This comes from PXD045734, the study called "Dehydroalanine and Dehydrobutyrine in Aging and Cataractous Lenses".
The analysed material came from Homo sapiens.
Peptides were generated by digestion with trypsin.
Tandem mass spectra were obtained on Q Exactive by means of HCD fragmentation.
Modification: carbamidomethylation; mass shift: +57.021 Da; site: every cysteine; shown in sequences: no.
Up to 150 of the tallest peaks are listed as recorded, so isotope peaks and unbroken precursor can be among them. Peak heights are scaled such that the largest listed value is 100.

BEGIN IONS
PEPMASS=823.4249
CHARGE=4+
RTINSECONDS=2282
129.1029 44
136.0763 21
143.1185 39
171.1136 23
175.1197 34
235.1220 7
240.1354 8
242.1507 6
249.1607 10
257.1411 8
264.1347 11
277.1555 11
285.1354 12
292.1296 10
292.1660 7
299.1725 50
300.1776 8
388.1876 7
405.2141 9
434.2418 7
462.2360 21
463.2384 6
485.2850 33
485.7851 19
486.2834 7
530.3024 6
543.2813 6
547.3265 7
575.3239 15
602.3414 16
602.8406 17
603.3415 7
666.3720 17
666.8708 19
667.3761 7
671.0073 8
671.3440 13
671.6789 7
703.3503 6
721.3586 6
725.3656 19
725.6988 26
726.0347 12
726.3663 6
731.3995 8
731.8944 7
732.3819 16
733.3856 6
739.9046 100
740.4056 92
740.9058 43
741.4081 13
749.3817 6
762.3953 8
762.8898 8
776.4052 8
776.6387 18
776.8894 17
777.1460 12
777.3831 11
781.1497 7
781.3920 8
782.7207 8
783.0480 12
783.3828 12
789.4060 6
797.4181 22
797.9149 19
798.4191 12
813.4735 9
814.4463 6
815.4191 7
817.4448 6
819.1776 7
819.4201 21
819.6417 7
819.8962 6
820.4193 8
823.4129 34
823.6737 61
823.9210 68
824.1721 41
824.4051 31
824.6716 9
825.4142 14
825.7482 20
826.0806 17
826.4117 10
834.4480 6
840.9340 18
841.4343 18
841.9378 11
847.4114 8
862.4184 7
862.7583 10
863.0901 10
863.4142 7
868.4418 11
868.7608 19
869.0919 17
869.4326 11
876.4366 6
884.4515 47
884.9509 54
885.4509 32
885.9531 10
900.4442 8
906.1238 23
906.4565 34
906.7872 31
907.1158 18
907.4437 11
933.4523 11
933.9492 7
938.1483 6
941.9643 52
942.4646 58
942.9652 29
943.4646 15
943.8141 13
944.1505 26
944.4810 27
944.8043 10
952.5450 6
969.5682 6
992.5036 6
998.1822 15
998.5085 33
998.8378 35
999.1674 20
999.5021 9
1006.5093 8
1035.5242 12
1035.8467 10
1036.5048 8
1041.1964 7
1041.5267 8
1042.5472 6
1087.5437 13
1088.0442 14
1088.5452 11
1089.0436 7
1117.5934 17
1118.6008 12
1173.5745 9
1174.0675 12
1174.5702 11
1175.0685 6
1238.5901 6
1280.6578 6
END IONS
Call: GLQYLLEKGDYKDSSDFGAPHPQVQSVRR
Conf.: secure
Molecular formula: C145H224N42O46 | Theoretical neutral mass: 3289.6480 Da | Precursor error: +6.8 ppm | Bond coverage: 17 of 28 | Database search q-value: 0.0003 | From protein: Beta-crystallin B2 (CRYBB2, P43320) | Observed mass: 3289.670 Da
Explained peaks:
175.1197,y1 +R
969.5682,y8
485.2850,y8++
602.3414,y10++ +PH
666.3720,y12++ +GA
739.9046,y13++ +F
797.4181,y14++ +D
840.9340,y15++ +S
884.4515,y16++ +S
941.9643,y17++ +D
671.0073,y18+++ +K
1087.5437,y19++ +Y
725.3656,y19+++
1173.5745,y21++ +GD
782.7207,y21+++
906.1238,y24+++ +LEK
943.8141,y25+++ +L
171.1136,b2 +GL
299.1725,b3 +Q
462.2360,b4 +Y
575.3239,b5 +L
817.4448,b7 +LE
1117.5934,b10 +KGD
1280.6578,b11 +Y
762.3953,b13++ +KD
952.5450,y8-NH3
933.4523,y17-NH3++
143.1185,a2
434.2418,a4
547.3265,a5
235.1220,int(PH)
242.1507,int(LQ)
249.1607,int(YL-CO)
264.1347,int(QY-CO)
277.1555,int(YL)
292.1296,int(QY)
292.1660,int(YK)
405.2141,int(LQY)
136.0763,immonium Y
300.1776,b3 isotope
463.2384,b4 isotope
485.7851,y8++ isotope
486.2834,y8++ 2nd isotope
602.8406,y10++ isotope
603.3415,y10++ 2nd isotope
666.8708,y12++ isotope
667.3761,y12++ 2nd isotope
671.3440,y18+++ isotope
671.6789,y18+++ 2nd isotope
725.6988,y19+++ isotope
726.0347,y19+++ 2nd isotope
726.3663,y19+++ 3rd isotope
740.4056,y13++ isotope
740.9058,y13++ 2nd isotope
741.4081,y13++ 3rd isotope
783.0480,y21+++ isotope
783.3828,y21+++ 2nd isotope
797.9149,y14++ isotope
798.4191,y14++ 2nd isotope
841.4343,y15++ isotope
841.9378,y15++ 2nd isotope
884.9509,y16++ isotope
885.4509,y16++ 2nd isotope
885.9531,y16++ 3rd isotope
906.4565,y24+++ isotope
906.7872,y24+++ 2nd isotope
907.1158,y24+++ 3rd isotope
933.9492,y17-NH3++ isotope
942.4646,y17++ isotope
942.9652,y17++ 2nd isotope
943.4646,y17++ 3rd isotope
944.1505,y25+++ isotope
944.4810,y25+++ 2nd isotope
1088.0442,y19++ isotope
1088.5452,y19++ 2nd isotope
1089.0436,y19++ 3rd isotope
1118.6008,b10 isotope
1174.0675,y21++ isotope
1174.5702,y21++ 2nd isotope
1175.0685,y21++ 3rd isotope